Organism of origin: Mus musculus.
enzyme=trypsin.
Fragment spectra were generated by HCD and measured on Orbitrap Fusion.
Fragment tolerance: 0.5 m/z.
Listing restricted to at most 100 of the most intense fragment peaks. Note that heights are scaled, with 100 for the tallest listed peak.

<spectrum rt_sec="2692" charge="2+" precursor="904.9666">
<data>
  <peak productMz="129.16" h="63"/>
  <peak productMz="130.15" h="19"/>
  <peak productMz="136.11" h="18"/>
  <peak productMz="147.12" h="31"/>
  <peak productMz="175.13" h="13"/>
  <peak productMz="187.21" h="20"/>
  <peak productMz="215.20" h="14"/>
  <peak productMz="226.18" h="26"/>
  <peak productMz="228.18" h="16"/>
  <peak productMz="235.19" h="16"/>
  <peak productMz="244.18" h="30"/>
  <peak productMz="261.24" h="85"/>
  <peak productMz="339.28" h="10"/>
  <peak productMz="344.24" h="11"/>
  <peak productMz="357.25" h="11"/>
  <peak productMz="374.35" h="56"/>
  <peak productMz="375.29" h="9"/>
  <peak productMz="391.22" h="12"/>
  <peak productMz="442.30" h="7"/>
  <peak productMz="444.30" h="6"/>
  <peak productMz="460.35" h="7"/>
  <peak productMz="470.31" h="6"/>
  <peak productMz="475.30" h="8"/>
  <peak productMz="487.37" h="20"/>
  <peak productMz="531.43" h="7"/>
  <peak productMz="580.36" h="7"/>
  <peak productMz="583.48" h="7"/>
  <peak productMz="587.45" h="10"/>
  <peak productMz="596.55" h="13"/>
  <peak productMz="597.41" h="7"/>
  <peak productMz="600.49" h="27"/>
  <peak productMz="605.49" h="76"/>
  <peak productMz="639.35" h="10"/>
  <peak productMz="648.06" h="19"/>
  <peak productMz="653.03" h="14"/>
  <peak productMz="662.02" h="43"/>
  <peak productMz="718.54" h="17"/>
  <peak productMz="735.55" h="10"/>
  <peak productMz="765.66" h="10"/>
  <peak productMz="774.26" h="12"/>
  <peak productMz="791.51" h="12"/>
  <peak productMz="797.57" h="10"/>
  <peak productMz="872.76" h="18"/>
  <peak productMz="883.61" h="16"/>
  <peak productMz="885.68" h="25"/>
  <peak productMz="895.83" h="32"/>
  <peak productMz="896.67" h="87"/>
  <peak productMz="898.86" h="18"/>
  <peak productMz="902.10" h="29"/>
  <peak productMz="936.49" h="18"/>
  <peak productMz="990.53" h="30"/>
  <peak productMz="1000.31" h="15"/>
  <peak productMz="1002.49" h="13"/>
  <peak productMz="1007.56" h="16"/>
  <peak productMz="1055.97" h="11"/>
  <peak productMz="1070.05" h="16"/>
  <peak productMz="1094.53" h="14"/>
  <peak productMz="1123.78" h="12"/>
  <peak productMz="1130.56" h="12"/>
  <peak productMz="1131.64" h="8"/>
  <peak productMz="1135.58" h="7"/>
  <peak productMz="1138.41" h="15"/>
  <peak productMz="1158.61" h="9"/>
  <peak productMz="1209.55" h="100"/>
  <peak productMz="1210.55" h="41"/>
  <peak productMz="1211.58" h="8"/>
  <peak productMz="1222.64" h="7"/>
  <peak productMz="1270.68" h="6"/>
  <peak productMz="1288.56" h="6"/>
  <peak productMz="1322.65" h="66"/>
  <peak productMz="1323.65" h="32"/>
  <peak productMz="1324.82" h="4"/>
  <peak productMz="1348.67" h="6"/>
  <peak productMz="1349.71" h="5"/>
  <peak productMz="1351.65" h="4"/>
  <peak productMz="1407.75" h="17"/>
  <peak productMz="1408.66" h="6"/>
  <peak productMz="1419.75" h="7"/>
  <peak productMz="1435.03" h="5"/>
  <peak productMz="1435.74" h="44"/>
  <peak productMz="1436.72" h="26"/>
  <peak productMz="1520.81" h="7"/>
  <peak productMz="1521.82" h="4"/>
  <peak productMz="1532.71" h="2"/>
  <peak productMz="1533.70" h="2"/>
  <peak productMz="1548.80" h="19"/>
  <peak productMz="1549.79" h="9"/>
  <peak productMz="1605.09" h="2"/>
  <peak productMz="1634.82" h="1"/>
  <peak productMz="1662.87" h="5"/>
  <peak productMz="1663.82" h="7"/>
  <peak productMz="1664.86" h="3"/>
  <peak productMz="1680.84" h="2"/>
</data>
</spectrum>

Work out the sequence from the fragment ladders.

Since the precursor at m/z 904.9666 has charge 2+, its neutral mass is 1807.919 Da.

y ladder from the C-terminus, baseline water + proton = 19.018:
y1 147.12: +128.10 = K/Q
y2 261.24: +114.12 = N
y3 374.35: +113.11 = L/I
y4 487.37: +113.02 = L/I
y5 600.49: +113.12 = L/I
y? 1002.49: +402.00 = a stretch that the mass alone does not identify
y? 1131.64: +129.15 = E
Last y ion to whole peptide (MH+): 677.29 = a stretch that the mass alone does not identify

b ladder, read from the N-terminal end, beginning with a proton (1.007):
b? 391.22: +390.21 = a stretch that the mass alone does not identify
b? 936.49: +545.27 = a stretch that the mass alone does not identify
b? 1007.56: +71.07 = A
b? 1094.53: +86.97 = S
b? 1209.55: +115.02 = D
b? 1322.65: +113.10 = L/I
b? 1435.74: +113.09 = L/I
b? 1548.80: +113.06 = L/I
b? 1662.87: +114.07 = N
From the last b ion up to MH+ less water: 128.05 = K/Q

Given the precursor mass, the b ion at 391.22 and the y ion at 1131.64 break bonds that are 287.07 apart: a gap consistent with M + R, or T + W
Given the precursor mass, the b ion at 936.49 and the y ion at 1002.49 break bonds that are 129.05 apart: E

Result: [390.21][287.07]EEASDLLLN(K/Q), incomplete where a mass is shown. Leu and Ile weigh the same, so both are written L.

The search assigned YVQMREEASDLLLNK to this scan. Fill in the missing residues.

390.21 = YVQ (calculated 390.190)
287.07 = MR (calculated 287.142)
Total: 1807.914 Da calculated, 1807.919 Da from the precursor.

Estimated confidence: 0.99
Matched peaks: y(1) at 147.12, y(2) at 261.24, y(3) at 374.35, y(4) at 487.37, y(5) at 600.49, y(9) at 1002.49, y(10) at 1131.64, b(3) at 391.22, b(7) at 936.49, b(8) at 1007.56, b(9) at 1094.53, b(10) at 1209.55, b(10)²⁺ at 605.49, b(11) at 1322.65, b(11)²⁺ at 662.02, b(12) at 1435.74, b(12)²⁺ at 718.54, b(13) at 1548.80, b(14) at 1662.87, y(1)-H2O at 129.16, y(2)-NH3 at 244.18, y(3)-NH3 at 357.25, y(4)-NH3 at 470.31, y(5)-NH3 at 583.48, y(11)-NH3 at 1270.68, a(2) at 235.19, a(12) at 1407.75, a(13) at 1520.81, a(14) at 1634.82, precursor-H2O²⁺ at 895.83, y(3) isotope at 375.29, b(10) isotope at 1210.55, b(11) isotope at 1323.65, b(12) isotope at 1436.72, b(13) isotope at 1549.79, b(14) isotope at 1663.82